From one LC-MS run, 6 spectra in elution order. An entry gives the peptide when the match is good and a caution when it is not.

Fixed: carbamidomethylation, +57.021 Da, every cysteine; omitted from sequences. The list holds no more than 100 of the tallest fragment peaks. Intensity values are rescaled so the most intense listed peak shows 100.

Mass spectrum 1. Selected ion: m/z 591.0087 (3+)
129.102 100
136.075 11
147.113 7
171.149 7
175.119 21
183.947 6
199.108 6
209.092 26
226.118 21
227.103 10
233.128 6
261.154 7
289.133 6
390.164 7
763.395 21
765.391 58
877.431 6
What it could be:
1) KKPELGIKNPYELNK	0.90
Fragment annotation:
- 129.102: b2^2+
- 136.075: imm(Y)
- 147.113: y1
- 199.108: internal PE-CO
- 209.092: internal PE-H2O
- 227.103: internal PE
- 261.154: y2
- 390.164: internal PYE
- 763.395: y6
- 877.431: y7

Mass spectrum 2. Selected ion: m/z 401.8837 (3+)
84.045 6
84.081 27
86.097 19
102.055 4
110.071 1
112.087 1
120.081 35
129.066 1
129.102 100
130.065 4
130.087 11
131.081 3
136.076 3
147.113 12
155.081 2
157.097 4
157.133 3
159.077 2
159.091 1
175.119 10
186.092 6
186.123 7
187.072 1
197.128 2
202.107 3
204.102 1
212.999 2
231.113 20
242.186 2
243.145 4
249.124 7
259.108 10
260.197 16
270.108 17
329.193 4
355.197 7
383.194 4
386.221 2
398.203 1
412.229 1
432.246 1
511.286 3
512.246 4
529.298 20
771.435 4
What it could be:
1) EFGVGGKPGDLK	0.90
Fragment annotation:
- 84.045: imm(E-H2O)
- 84.081: imm(K-NH3)
- 86.097: imm(L/I)
- 102.055: a1
- 120.081: imm(F)
- 129.102: y1-H2O
- 130.087: y1-NH3
- 147.113: y1
- 242.186: y2-H2O
- 243.145: internal GGK
- 249.124: a2
- 259.108: b2-H2O
- 260.197: y2
- 270.108: internal PGD
- 383.194: internal PGDL
- 386.221: y8^2+
- 398.203: internal KPGD
- 432.246: y4
- 511.286: y5-H2O
- 529.298: y5
- 771.435: y8

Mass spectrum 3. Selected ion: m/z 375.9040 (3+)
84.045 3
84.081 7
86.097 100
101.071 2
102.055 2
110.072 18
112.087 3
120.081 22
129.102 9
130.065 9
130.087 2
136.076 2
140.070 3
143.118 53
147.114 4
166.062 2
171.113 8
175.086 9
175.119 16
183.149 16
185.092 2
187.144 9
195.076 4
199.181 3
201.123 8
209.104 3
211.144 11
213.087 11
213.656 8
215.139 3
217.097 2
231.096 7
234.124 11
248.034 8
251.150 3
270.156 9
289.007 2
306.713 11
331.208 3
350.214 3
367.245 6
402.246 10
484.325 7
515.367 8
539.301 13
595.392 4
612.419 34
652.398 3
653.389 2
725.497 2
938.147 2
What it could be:
1) GLETLPIRVK	0.80
Fragment annotation:
- 84.045: imm(E-H2O)
- 84.081: imm(K-NH3)
- 86.097: imm(L/I)
- 102.055: imm(E)
- 112.087: imm(R-NH3)
- 129.102: y1-H2O
- 130.087: y1-NH3
- 143.118: a2
- 147.114: y1
- 171.113: b2
- 183.149: internal LP-CO
- 187.144: internal TL-CO
- 211.144: internal LP
- 213.087: internal ET-H2O
- 215.139: internal TL
- 231.096: internal ET
- 306.713: y5^2+
- 367.245: internal PIR
- 515.367: y4
- 595.392: y5-NH3
- 612.419: y5
- 725.497: y6

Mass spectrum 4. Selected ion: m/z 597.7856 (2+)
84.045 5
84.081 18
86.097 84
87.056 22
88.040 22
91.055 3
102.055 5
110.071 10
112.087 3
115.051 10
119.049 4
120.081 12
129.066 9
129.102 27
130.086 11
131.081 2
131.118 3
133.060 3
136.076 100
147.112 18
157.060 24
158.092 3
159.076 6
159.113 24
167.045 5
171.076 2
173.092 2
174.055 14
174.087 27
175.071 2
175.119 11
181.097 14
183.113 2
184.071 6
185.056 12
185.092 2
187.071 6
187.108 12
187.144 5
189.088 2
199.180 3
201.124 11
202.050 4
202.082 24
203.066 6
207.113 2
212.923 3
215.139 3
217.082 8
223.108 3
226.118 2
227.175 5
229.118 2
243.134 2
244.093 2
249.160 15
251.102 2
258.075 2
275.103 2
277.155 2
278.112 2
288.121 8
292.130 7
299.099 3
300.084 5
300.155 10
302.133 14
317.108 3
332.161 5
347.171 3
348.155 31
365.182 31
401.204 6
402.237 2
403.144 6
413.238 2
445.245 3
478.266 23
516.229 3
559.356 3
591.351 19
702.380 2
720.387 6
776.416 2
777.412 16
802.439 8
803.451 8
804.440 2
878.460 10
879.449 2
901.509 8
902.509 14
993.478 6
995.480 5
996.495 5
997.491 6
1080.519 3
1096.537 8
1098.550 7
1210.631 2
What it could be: unknown

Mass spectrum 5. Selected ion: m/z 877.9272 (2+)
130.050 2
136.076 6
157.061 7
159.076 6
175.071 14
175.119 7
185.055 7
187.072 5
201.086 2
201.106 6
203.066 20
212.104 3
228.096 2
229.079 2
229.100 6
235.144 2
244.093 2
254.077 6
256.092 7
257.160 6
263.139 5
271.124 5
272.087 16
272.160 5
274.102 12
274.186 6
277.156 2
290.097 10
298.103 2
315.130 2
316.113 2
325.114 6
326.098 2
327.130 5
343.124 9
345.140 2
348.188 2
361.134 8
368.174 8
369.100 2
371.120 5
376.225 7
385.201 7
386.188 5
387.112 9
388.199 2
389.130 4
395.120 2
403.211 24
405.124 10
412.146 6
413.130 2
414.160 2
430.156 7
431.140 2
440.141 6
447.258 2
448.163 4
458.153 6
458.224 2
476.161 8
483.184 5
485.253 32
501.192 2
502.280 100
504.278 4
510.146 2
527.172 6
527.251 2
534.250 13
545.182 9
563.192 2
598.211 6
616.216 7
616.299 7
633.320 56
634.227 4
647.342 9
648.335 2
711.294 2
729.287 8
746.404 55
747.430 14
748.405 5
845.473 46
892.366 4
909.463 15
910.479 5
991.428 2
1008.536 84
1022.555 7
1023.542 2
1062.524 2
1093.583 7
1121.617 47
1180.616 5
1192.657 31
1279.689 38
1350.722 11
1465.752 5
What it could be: unidentified

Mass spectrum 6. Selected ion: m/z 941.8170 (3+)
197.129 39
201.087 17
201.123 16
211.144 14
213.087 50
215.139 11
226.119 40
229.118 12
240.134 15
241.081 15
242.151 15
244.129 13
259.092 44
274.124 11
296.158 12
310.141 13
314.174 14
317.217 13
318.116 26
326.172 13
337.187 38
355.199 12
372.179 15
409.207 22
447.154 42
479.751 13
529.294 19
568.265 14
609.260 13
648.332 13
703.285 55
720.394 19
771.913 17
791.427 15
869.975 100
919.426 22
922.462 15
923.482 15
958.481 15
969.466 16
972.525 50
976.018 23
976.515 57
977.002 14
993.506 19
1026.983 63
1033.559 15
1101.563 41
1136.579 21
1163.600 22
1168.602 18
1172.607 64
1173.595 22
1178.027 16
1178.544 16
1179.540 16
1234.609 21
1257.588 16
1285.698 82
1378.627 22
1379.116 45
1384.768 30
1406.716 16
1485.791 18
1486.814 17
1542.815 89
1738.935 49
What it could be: unknown

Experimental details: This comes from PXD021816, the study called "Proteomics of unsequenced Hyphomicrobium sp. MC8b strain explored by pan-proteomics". Taxonomy: Hyphomicrobium sp. MC8b. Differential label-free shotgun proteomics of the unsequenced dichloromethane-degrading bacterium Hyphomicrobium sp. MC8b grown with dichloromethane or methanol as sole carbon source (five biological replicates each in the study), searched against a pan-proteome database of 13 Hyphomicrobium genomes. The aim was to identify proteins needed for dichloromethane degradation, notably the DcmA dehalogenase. Digested with trypsin. The mass spectrometer used for acquisition was Q Exactive HF.